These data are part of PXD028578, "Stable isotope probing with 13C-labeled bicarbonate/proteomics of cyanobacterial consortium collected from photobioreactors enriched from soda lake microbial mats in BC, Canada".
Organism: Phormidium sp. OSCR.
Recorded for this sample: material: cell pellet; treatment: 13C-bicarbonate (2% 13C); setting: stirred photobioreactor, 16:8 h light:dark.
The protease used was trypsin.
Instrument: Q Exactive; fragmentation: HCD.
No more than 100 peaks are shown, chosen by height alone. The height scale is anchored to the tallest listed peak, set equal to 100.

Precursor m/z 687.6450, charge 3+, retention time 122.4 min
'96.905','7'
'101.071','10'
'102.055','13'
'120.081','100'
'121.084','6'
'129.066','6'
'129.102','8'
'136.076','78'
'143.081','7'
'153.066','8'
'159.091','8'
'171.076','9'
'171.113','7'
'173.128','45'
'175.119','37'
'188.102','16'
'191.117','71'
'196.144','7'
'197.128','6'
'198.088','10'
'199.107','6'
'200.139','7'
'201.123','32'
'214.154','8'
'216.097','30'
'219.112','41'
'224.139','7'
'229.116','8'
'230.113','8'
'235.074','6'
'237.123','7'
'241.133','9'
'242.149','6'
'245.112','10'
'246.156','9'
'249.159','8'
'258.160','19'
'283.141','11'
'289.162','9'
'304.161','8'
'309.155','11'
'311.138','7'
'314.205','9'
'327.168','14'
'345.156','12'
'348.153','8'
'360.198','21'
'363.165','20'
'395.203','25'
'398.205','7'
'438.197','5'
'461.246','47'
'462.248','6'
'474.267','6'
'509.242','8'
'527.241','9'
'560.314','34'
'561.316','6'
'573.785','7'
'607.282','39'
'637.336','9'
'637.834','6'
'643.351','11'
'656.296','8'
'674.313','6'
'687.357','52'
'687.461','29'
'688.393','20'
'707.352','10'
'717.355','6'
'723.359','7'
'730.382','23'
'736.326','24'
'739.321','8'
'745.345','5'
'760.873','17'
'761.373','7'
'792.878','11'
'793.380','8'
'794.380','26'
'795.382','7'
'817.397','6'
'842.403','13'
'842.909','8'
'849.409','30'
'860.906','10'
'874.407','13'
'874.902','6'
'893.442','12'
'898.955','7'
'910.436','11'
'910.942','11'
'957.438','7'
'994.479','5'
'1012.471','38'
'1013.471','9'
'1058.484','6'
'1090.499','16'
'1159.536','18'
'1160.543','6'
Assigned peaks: 175.119 = y1 +R, 289.162 = y2 +N, 360.198 = y3 +A, 461.246 = y4 +T, 560.314 = y5 +V, 707.352 = y6 +M[Oxidation], 794.380 = y7 +S, 957.438 = y8 +Y, 1058.484 = y9 +T, 219.112 = b2 +AF, 348.153 = b3 +E, 674.313 = b6 +PTQ, 745.345 = b7 +A, 643.351 = y6-CH4SO, 730.382 = y7-CH4SO, 893.442 = y8-CH4SO, 656.296 = b6-H2O, 191.117 = a2, 717.355 = a7, 309.155 = int PTQ-H2O, 327.168 = int PTQ, 398.205 = int PTQA, 527.241 = int PTQAE, 101.071 = Imm-Q, 102.055 = Imm-E, 120.081 = Imm-F, 136.076 = Imm-Y, 121.084 = Imm-F+i, 462.248 = y4+i, 561.316 = y5+i, 795.382 = y7+i
Possible peptides:
1) AFEPTQAEETYSM[Oxidation]VTANR (prob. 99%)
Modifications: oxidation on M13; Molecular formula: C87H133N23O33S; Theoretical neutral mass: 2059.9157 Da; Precursor error: -1.2 ppm; Backbone bonds with an ion: 13 of 17; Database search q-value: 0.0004
Likely co-fragmented peptide: NTFYIEPDYGR, 2+, precursor 687.82. Ions: 216.097 = b2, 363.165 = b3, 395.203 = y3, 607.282 = y5, 736.326 = y6, 849.409 = y7, 1012.471 = y8, 1159.536 = y9